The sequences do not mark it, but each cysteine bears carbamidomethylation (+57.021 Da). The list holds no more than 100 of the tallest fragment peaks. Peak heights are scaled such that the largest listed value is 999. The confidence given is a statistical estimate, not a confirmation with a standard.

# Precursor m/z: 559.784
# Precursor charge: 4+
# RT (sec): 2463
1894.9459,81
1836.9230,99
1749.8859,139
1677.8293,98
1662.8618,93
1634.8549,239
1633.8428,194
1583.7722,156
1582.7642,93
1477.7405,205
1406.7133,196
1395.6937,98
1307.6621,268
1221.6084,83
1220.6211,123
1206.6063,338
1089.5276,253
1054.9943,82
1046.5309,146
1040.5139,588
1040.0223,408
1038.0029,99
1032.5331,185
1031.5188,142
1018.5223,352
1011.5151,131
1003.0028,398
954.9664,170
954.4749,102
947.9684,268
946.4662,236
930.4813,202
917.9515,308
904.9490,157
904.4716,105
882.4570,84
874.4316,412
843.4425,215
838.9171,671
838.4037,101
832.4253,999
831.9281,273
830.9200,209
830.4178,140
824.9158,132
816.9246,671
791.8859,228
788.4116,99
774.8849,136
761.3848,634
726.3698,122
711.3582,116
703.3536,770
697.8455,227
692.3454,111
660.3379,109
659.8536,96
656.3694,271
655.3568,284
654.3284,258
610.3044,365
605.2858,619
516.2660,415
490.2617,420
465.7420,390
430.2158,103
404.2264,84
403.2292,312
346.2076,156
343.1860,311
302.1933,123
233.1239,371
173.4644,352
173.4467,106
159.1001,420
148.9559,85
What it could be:
1. QSLGSDRASVTSTSTSKPSSPR (confident, 99%)
Theoretical neutral mass: 2235.1091 Da | Intensity explained: 71% | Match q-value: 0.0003 | From protein: ubiquitinyl hydrolase 1 (Usp31, E9Q6Y8) | Protein positions: 1153-1174 | Protein's organism: Mus musculus | Neutral mass: 2235.107 Da | Order not shown by the fragments: S9-V10, T11-S12, T15-S16, K17-P18, S20-P21
Peak labels: 832.4253: c8, 703.3536: z14++, 816.9246: z16++, 761.3848: c7, 605.2858: c6, 490.2617: c5, 159.1001: z1, 516.2660: z10++, 874.4316: z17++, 1040.0223: c21++, 1003.0028: z20++, 465.7420: z9++, 233.1239: c2, 610.3044: z12++, 1018.5223: c10, 1206.6063: c12, 403.2292: c4, 343.1860: z3, 917.9515: z18++, 655.3568: z6, 656.3694: z6+H, 947.9684: c19++, 1307.6621: c13, 654.3284: c13++, 1634.8549: z16+H 13C, 946.4662: z19++, 791.8859: c16++, 697.8455: c14++, 843.4425: z8, 1477.7405: z15+H, 930.4813: z9, 1406.7133: z14+H, 1633.8428: z16+H, 1032.5331: z10+H, 346.2076: c3, 1583.7722: c16 13C, 1046.5309: z21++, 1031.5188: z10, 904.4716: c18++, 430.2158: z4, 1582.7642: c16, 1894.9459: c19

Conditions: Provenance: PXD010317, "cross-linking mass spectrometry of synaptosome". This one is from Mus musculus. Recorded for this sample: run type: fraction series; strain: C57BL/6; material: hippocampus; extract: synaptosome fraction; treatment: DSSO cross-linking; fraction: SCX fraction 17. Proteolysis was carried out with trypsin. Fragment spectra were generated by ETD and measured on LTQ Orbitrap Elite.